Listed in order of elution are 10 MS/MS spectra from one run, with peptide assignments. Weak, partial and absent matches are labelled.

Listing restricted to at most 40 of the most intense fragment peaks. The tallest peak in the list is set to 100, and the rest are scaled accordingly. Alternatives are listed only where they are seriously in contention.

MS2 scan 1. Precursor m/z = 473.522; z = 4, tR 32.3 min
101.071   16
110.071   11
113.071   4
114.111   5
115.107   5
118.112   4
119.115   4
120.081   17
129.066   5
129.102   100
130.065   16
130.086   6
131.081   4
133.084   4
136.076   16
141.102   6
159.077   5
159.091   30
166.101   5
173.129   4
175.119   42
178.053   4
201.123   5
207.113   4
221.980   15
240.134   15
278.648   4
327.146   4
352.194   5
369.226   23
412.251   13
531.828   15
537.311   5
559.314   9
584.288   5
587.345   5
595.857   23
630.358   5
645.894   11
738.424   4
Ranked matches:
1. EKGTWVQLKRQPAPPR	0.90
Mods: none
Stretches of unproven order: E1-T4, W5-V6, L8-Q11, P12-A13
Fragment assignments: Q immonium at 101.071, W immonium at 159.091, y_1 at 175.119, b_2-H2O at 240.134, y_3-NH3 at 352.194, y_3 at 369.226, y_9 2+ at 531.828, y_5 at 537.311, b_5-H2O at 584.288, y_10-NH3 2+ at 587.345, y_10 2+ at 595.857, y_12 2+ at 738.424

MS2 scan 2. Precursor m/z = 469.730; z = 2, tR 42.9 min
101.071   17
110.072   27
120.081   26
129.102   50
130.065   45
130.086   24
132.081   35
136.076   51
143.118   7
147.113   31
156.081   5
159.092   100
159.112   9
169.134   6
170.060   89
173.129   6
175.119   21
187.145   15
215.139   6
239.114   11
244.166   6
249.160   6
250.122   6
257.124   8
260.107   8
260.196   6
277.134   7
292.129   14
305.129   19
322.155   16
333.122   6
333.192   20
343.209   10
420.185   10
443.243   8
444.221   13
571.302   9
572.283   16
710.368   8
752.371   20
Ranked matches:
1. WYQQWK	0.95
Mods: none
Stretches of unproven order: Y2-Q4
Fragment assignments: Q immonium at 101.071, y_1-H2O at 129.102, y_1-NH3 at 130.086, Y immonium at 136.076, y_1 at 147.113, W immonium at 159.092, a_2 at 322.155, y_2 at 333.192, int YQQ at 420.185, y_3-H2O at 443.243, y_3-NH3 at 444.221, y_4-H2O at 571.302, y_4-NH3 at 572.283, y_5 at 752.371

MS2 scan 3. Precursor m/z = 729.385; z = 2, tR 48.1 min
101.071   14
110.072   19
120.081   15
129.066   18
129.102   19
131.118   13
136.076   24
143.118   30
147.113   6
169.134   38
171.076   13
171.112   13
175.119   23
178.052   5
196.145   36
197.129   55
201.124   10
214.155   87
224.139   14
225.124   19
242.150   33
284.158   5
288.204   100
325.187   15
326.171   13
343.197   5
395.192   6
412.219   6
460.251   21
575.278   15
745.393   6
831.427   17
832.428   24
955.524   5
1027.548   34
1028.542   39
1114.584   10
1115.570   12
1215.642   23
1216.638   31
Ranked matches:
1. QITSPVSGIN[+0.9840]GDIR	0.99
Mods: deamidation on N10
Stretches of unproven order: Q1-I2, P5-V6, G8-I9, G11-D12
Fragment assignments: a_1 at 101.071, int GI-CO at 143.118, int PV-CO at 169.134, int GI at 171.112, y_1 at 175.119, int PV at 197.129, a_2 at 214.155, b_2-H2O at 224.139, b_2-NH3 at 225.124, b_2 at 242.150, int SPV at 284.158, y_2 at 288.204, b_3-H2O at 325.187, b_3-NH3 at 326.171, b_3 at 343.197, b_4-H2O at 412.219, y_4 at 460.251, y_5 at 575.278, y_7 at 745.393, y_8 at 832.428, y_10 at 1028.542, y_11 at 1115.570, y_12 at 1216.638

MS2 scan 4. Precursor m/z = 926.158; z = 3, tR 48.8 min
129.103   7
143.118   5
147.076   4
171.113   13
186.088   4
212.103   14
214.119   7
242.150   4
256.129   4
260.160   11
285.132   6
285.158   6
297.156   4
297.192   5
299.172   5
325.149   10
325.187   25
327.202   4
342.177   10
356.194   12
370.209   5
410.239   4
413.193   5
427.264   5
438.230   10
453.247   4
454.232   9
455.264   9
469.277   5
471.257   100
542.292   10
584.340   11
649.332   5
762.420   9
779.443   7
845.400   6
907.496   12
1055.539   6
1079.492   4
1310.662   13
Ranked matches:
1. VAVNALAVGEPGTASKPASPIGGPTQEEK selected as M+1	0.60
Fragment assignments: y_1-H2O at 129.103, a_2 at 143.118, b_2 at 171.113, a_5 at 427.264, b_5 at 455.264, y_8 at 845.400, b_10-NH3 at 907.496, y_10 at 1055.539, y_13 at 1310.662

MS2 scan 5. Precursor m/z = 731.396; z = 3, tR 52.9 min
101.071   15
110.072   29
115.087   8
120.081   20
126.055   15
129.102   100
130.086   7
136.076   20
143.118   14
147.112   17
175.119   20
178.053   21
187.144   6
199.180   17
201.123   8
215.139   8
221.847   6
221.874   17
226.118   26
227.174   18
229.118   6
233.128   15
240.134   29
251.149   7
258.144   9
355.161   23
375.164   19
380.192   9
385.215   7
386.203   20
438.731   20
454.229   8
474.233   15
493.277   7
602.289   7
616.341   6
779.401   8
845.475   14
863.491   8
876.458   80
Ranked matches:
1. EKLLEHLPQEVPYNVQQK	0.90
Mods: none
Stretches of unproven order: E1-K2, L3-L7, P8-V11, N14-Q17
Fragment assignments: Q immonium at 101.071, H immonium at 110.072, y_1-H2O at 129.102, y_1-NH3 at 130.086, Y immonium at 136.076, y_1 at 147.112, b_2-H2O at 240.134, b_2 at 258.144, int PQE at 355.161, int PYN at 375.164, int LEH at 380.192, y_3-NH3 at 386.203, y_7 2+ at 438.731, int PQEV at 454.229, int VPYN at 474.233, int LLEH at 493.277, int PYNVQ at 602.289, y_5 at 616.341, y_6 at 779.401, b_7 at 863.491, y_7 at 876.458

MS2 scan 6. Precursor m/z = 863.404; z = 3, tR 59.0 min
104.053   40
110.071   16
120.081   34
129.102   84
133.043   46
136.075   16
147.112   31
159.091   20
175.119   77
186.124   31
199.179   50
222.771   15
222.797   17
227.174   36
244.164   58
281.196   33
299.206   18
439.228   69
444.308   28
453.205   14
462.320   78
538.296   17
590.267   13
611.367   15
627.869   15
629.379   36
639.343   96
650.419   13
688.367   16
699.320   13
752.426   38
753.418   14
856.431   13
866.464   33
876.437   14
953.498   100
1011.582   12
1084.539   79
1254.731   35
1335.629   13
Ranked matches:
1. GKLIEAEDNMNC[+57.0215]QMSNITVTYR selected as M+1	0.90
Mods: carbamidomethylation on C12
Stretches of unproven order: G1-K2, I4-D8, N9-Q13, T20-Y21
Fragment assignments: M immonium at 104.053, C(cam) immonium at 133.043, Y immonium at 136.075, y_1 at 175.119, b_2 at 186.124, int LI-CO at 199.179, int LI at 227.174, b_3-H2O at 281.196, b_3 at 299.206, y_3 at 439.228, y_4 at 538.296, y_5 at 639.343, y_6 at 752.426, b_8 at 856.431, y_7 at 866.464, y_8 at 953.498, y_9 at 1084.539

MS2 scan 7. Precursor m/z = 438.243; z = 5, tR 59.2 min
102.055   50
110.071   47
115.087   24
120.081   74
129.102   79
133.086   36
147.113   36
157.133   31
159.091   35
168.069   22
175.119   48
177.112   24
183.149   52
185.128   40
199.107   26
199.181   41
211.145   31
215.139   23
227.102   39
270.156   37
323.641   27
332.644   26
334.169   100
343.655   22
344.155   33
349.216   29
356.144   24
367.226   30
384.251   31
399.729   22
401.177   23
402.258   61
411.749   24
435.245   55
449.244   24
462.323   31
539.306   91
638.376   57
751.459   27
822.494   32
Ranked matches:
1. REDKSPIAPEELALVHNLR	0.90
Mods: none
Stretches of unproven order: R1-D3, K4-A8, P9-L12, H16-L18
Fragment assignments: E immonium at 102.055, H immonium at 110.071, y_1 at 175.119, y_4 2+ at 270.156, int PEE at 356.144, b_3 at 401.177, y_7 2+ at 411.749, b_8 2+ at 449.244, y_4 at 539.306, y_5 at 638.376, y_6 at 751.459, y_7 at 822.494

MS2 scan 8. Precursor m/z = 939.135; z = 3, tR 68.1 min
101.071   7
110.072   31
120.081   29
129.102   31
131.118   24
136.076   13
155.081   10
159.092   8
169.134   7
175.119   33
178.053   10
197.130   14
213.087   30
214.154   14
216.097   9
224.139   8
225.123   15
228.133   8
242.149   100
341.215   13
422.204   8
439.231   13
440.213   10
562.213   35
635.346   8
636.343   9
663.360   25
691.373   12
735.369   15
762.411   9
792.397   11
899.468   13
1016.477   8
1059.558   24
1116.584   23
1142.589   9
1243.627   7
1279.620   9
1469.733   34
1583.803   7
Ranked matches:
1. QLNTITLPDFSDPETGSVHATSVAASR selected as M+1	0.90
Mods: none
Stretches of unproven order: Q1-L2, N3-D12, P13-E14, G16-V18, T21-S26
Fragment assignments: a_1 at 101.071, H immonium at 110.072, F immonium at 120.081, y_1 at 175.119, int PD at 213.087, a_2 at 214.154, int NT at 216.097, b_2-H2O at 224.139, b_2-NH3 at 225.123, int LN at 228.133, b_2 at 242.149, b_4-H2O at 439.231, b_4-NH3 at 440.213, int PDFSD at 562.213, y_7 at 691.373, y_15 2+ at 735.369, y_8 at 762.411, y_9 at 899.468, y_12 at 1142.589, y_13 at 1243.627, y_15 at 1469.733

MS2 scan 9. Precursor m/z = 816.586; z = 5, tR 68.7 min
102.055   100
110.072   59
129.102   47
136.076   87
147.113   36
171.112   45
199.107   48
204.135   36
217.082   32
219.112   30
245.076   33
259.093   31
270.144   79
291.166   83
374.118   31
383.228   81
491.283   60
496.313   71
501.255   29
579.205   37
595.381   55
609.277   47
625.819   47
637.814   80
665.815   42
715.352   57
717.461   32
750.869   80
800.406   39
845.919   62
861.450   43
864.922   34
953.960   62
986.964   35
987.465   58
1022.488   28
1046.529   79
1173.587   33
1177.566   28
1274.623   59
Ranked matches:
1. C[+57.0215]GSGPVHISGQHLVAVEEDAESEDEEEEDVKLLSISGK	0.90
Mods: carbamidomethylation on C1
Stretches of unproven order: C1-H12, E18-D19, S22-E23, D24-K31, S34-I35
Fragment assignments: E immonium at 102.055, H immonium at 110.072, y_1-H2O at 129.102, y_1 at 147.113, y_2 at 204.135, y_3 at 291.166, int EED at 374.118, y_5 at 491.283, b_12 2+ at 609.277, b_13 2+ at 665.815, b_14 2+ at 715.352, y_7 at 717.461, b_15 2+ at 750.869, b_16 2+ at 800.406, y_15 2+ at 845.919, b_17 2+ at 864.922, y_17 2+ at 953.960, b_19 2+ at 986.964, b_19 2+ M+1 at 987.465, b_20 2+ at 1022.488

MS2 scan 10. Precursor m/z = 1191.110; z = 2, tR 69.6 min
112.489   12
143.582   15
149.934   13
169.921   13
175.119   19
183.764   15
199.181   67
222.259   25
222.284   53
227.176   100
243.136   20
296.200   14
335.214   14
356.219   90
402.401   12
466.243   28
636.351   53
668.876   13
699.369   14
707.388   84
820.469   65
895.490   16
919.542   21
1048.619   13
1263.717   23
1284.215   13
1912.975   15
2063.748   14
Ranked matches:
1. ILELSGSSSEDSEKVIAGLYQR	0.90
Mods: none
Stretches of unproven order: L4-D11, S12-K14, G18-L19, Y20-Q21
Fragment assignments: y_1 at 175.119, a_2 at 199.181, b_2 at 227.176, int LE at 243.136, b_3 at 356.219, y_3 at 466.243, y_5 at 636.351, y_6 at 707.388, y_7 at 820.469, y_8 at 919.542, y_11 at 1263.717

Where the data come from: The sample was obtained from Homo sapiens. Experimental condition: material: colon tissue; method: LC-MS/MS, Q Exactive HF. Proteolysis was carried out with trypsin. Spectra were acquired by HCD fragmentation.